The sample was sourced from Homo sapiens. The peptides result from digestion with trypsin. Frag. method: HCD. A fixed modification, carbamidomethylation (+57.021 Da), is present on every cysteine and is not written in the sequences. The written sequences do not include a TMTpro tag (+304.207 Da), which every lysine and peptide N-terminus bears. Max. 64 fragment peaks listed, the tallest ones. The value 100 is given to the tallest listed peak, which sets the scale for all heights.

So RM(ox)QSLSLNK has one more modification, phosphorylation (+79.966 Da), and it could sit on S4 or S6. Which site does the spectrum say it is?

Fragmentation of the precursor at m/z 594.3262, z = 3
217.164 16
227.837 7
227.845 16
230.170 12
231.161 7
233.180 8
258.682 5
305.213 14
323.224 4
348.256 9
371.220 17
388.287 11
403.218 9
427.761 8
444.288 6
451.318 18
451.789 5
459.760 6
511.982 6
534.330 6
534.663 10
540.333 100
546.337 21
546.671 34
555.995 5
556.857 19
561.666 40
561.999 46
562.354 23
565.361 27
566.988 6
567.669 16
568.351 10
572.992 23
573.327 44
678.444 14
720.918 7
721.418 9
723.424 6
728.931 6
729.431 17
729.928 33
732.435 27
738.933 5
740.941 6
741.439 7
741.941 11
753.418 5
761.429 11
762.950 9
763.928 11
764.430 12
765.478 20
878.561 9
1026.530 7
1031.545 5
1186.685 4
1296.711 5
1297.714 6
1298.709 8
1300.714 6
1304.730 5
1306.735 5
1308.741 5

S4 is the site: RM(ox)QS(ph)LSLNK. With the modification on S4 there is a fit to y4 at 765.478 and y5 at 878.561; with it on S6 there is not.

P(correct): 99%
Peak assignments:
precursor-H3PO4^3 isotope: 561.999
precursor-CH4SO^3 isotope: 573.327
precursor-H3PO4^3: 561.666
y2: 565.361
precursor-CH4SO^3: 572.992
y4: 765.478
y1: 451.318
y3: 678.444
intact tag: 305.213
b4-H3PO4^2: 403.218
y5: 878.561
b1^2: 231.161
b5-H3PO4^2: 459.760